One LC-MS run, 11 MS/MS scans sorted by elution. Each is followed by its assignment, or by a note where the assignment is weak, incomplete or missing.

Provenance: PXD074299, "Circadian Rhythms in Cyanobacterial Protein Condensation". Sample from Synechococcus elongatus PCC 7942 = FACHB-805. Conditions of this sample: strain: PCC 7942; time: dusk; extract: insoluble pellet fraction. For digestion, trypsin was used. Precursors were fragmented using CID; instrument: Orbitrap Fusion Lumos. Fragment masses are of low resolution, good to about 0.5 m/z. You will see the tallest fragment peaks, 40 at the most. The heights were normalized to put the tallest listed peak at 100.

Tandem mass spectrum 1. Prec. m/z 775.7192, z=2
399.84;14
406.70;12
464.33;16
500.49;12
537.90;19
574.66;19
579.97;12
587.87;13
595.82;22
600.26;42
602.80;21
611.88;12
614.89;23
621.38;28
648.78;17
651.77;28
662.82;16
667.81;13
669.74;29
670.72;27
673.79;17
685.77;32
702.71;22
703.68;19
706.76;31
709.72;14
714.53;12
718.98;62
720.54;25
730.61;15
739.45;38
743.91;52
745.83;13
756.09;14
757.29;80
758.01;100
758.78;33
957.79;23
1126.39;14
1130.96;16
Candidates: none found
Precursor neutral mass: 1549.424 Da

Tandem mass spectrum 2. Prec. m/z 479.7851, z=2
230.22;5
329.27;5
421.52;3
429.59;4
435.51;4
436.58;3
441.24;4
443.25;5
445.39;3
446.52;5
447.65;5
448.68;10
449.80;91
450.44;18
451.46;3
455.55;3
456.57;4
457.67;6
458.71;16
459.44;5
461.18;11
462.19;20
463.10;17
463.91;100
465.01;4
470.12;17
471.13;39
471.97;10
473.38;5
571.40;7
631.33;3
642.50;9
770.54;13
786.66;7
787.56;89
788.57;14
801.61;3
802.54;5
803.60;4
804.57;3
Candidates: unidentified
Precursor neutral mass: 957.556 Da

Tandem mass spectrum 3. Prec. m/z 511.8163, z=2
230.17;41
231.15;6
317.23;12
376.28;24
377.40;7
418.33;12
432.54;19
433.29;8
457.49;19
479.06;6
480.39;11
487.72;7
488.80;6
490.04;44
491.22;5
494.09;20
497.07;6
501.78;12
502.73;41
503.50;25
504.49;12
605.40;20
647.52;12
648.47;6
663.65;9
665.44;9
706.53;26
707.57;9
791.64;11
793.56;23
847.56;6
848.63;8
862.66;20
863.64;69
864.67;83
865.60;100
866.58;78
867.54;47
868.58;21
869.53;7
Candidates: no reliable match
Precursor neutral mass: 1021.618 Da

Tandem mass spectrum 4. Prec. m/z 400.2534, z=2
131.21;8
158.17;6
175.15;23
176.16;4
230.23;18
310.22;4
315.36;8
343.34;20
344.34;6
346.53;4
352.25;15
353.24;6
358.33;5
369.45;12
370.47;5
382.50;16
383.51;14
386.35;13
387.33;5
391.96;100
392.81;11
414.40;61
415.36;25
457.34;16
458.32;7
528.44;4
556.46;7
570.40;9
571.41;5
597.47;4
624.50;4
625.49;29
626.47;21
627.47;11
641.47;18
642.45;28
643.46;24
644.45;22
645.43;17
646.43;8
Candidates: no confident match
Precursor neutral mass: 798.492 Da

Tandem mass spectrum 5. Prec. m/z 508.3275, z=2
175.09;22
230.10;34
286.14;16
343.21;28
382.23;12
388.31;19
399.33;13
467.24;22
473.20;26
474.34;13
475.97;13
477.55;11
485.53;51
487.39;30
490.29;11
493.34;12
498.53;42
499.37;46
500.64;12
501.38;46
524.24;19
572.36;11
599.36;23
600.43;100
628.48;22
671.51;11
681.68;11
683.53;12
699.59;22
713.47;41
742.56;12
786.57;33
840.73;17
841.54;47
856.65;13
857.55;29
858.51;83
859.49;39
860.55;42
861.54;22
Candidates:
1) [TMT6plex]-SAIVLQR (fairly confident)
From protein: Inositol monophosphate family protein (Synpcc7942_1763, Q31MC6)
Precursor neutral mass: 1014.640 Da
Annotation: 175.09 (y1+) | 286.14 (y2-NH3+) | 388.31 (b2+) | 399.33 (y3-NH3+) | 499.37 (precursor-H2O++) | 501.38 (b3+) | 600.43 (b4+) | 628.48 (y5+) | 699.59 (y6+) | 713.47 (b5+) | 841.54 (b6+)

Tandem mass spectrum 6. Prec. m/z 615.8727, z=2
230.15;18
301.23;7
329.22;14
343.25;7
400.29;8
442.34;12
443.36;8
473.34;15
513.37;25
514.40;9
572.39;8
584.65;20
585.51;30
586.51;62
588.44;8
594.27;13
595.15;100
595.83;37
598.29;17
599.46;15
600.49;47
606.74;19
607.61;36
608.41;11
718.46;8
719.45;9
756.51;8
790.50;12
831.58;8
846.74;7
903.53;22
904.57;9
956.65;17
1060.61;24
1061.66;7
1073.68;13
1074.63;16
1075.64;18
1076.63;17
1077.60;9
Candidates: not identified
Precursor neutral mass: 1229.731 Da

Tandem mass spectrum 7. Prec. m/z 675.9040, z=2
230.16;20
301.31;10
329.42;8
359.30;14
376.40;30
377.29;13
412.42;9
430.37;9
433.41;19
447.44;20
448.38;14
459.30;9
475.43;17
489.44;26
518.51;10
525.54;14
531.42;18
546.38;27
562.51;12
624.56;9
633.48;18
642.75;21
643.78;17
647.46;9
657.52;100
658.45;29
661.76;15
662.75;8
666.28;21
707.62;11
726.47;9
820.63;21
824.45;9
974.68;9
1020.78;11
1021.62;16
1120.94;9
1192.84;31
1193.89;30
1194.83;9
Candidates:
1) [TMT6plex]-SLTPFEAK[TMT6plex] (tentative)
Precursor neutral mass: 1349.793 Da
Annotation: 359.30 (y1-NH3+) | 376.40 (y1+) | 412.42 (b2-H2O+) | 430.37 (b2+) | 447.44 (y2+) | 531.42 (b3+) | 820.63 (y5+)

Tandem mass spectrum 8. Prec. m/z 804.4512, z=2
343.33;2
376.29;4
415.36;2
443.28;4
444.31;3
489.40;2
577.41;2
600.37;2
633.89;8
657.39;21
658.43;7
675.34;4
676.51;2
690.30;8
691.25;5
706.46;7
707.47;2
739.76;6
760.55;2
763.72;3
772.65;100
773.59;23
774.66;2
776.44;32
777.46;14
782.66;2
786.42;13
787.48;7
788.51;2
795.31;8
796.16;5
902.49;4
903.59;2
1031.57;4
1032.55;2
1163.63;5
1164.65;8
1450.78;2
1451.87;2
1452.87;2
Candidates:
1) [TMT6plex]-TLC[Carbamidomethyl]SK[TMT6plex]AENAR (doubtful)
2) [TMT6plex]-TM[Oxidation]VPLYAELLGR (doubtful)
Precursor neutral mass: 1606.888 Da
Annotation (best match): 489.40 (y4+) | 1031.57 (b5-NH3+) | 1032.55 (b5-NH3+ isotope) | 1164.65 (y8+)

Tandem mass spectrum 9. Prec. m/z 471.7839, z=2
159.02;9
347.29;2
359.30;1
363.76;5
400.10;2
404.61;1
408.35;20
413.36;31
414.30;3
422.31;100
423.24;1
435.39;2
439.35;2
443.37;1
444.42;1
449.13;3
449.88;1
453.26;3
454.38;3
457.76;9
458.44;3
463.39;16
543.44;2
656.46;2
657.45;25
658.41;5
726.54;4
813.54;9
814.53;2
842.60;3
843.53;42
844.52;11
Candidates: no confident match
Precursor neutral mass: 941.553 Da

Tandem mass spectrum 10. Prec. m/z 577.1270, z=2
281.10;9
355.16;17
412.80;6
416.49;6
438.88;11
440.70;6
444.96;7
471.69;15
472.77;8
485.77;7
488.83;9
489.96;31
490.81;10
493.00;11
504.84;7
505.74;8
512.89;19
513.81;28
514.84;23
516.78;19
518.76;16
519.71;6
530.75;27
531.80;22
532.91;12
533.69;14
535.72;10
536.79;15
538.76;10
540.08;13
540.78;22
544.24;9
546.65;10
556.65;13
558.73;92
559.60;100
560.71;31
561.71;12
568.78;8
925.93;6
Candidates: not identified
Precursor neutral mass: 1152.239 Da

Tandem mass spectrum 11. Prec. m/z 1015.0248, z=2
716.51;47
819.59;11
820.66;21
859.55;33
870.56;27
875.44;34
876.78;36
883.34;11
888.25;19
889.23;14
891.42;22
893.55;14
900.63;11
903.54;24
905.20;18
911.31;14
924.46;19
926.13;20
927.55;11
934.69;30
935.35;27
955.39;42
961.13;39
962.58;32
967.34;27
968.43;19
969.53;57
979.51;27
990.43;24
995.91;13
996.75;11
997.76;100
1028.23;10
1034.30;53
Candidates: unassigned
Precursor neutral mass: 2028.035 Da